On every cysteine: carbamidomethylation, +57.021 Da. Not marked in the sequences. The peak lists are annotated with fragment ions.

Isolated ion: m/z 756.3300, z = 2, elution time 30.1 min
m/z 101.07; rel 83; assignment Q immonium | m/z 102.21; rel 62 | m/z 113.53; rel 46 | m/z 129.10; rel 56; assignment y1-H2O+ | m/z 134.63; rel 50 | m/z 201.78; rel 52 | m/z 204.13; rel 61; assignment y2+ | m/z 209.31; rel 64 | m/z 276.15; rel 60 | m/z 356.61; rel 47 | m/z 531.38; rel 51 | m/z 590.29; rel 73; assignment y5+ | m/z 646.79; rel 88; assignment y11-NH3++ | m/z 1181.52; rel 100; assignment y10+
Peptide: DSQGNCFIDRDGK - 90%
Modifications: only the fixed ones; Elemental formula: C60H94N20O24S; Monoisotopic mass: 1510.6471 Da; Error: -1.1 ppm; Cleavages seen: 3 of 12; Protein match: BTB/POZ domain-containing protein KCTD21 (KCTD21, Q4G0X4); Protein positions: 42-54; Organism: Homo sapiens; Order taken from the database: D1-Q3, G4-I8, D9-D11, G12-K13

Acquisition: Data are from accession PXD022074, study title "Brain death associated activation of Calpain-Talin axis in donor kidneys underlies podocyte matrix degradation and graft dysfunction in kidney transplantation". Sample organism: Homo sapiens. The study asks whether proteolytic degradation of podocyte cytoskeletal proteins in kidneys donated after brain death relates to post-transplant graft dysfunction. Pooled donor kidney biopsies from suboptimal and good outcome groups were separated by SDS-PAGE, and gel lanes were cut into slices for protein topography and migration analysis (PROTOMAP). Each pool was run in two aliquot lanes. Sample conditions: run type: fraction series; material: kidney cortex biopsy, pooled; fraction: gel slice 18. The proteins were cleaved with trypsin. Instrument used: Q Exactive HF.